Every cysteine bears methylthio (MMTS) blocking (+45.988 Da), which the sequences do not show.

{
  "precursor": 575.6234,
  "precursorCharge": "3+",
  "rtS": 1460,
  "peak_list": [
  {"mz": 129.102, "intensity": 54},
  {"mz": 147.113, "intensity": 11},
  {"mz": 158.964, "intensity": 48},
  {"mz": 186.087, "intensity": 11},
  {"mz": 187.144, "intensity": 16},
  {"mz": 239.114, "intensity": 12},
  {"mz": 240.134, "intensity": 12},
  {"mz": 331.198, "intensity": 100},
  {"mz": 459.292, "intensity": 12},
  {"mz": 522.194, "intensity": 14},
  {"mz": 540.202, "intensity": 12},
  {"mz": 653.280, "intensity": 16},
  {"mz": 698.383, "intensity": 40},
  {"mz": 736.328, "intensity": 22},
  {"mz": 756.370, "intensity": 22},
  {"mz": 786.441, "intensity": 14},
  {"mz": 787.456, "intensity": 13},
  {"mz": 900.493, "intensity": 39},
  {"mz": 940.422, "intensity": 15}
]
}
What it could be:
1) ITHGDETANAQQKPSK, 90%
Mods: none; Mass error: -0.3 ppm; Matched intensity: 72%; Backbone bonds with an ion: 6 of 15; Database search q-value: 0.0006; Source protein: Transcriptional regulatory protein DOT6 (DOT6, P40059)
Fragment ions: {"129.102": "y1-18", "147.113": "y1", "186.087": "internal AN", "187.144": "a2", "239.114": "internal TH", "331.198": "y3", "459.292": "y4", "653.280": "b6", "698.383": "y6-17", "736.328": "b7-18", "786.441": "y7", "900.493": "y8"}

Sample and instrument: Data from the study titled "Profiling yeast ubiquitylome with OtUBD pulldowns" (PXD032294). Sample from Saccharomyces cerevisiae. Sample conditions: material: whole cell lysate, affinity pulldown eluate; medium: YPD; time: mid-exponential phase. The proteins were cleaved with trypsin. The peptides were measured on Q Exactive.